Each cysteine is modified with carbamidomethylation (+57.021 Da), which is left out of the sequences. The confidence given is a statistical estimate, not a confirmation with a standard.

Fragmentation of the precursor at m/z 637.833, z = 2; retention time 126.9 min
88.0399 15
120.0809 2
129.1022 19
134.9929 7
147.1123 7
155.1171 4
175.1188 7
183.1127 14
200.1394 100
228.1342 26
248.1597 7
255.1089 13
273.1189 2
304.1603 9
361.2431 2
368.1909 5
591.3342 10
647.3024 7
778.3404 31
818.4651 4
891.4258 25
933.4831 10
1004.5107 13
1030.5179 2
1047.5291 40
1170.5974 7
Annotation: D immonium 88.04, y1-H2O 129.10, y1 147.11, a2 200.14, b2 228.13, y2 248.16, y3 361.24, y5 591.33, y7 818.47, y8 933.48, y9 1047.53
Candidates, best first: {"NLNDNLTELTK": "confident"}
Mods: none
Monoisotopic mass: 1273.6514 Da
Explained intensity: 62%
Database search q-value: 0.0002
Protein: Flagellar hook-associated protein 2 (fliD, Q88ES7)
Position in protein: 391-401
Taxon: Pseudomonas putida
Precursor neutral mass: 1273.651 Da
Likely also present: NGTLIMIDDER (2+, m/z 638.81): y1 175.12, b3 273.12, y2 304.16, y5 647.30, y6 778.34, y7 891.43, y8 1004.51

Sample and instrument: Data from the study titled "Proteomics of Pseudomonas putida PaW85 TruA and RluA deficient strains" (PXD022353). The sample comes from Pseudomonas putida KT2440. Sample conditions: strain: PaW85 (KT2440 isogenic); material: whole cells; genotype: rluA deletion; medium: M9 glucose + casamino acids; time: mid-log phase. Proteins were cut into peptides with trypsin. Spectra from LTQ Orbitrap XL.